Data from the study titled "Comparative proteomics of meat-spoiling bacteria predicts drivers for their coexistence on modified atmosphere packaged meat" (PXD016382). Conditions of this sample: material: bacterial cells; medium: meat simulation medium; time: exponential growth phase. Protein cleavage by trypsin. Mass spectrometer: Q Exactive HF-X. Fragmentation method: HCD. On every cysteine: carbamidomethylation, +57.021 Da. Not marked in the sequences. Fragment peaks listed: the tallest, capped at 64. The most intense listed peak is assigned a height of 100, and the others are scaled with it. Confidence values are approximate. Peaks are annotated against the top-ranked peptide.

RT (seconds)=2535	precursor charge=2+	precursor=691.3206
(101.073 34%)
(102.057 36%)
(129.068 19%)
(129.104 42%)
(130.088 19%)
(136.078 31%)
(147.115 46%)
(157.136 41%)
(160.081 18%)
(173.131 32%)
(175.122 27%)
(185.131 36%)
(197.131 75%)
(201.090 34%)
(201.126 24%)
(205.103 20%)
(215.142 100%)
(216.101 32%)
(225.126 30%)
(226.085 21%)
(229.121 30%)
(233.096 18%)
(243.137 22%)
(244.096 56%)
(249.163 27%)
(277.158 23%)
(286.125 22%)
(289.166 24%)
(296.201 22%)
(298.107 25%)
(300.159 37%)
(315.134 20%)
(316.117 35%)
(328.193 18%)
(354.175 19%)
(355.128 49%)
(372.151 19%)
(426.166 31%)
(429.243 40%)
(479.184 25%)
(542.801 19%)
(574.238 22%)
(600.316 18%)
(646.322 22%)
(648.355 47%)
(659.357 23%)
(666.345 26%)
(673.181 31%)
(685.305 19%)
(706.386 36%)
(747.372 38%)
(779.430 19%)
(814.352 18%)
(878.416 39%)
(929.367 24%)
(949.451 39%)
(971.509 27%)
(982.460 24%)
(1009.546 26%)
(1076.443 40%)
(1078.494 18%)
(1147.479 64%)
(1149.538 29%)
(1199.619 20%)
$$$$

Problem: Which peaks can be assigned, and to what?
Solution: 175.12 y1; 289.17 y2; 646.32 y5; 747.37 y6; 878.42 y7; 949.45 y8; 1078.49 y9; 1149.54 y10; 233.10 b2; 286.13 b3-H2O; 205.10 a2; 102.06 E immonium

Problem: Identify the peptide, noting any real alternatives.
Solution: MTAEAMTELDNR
Conf.: 0.99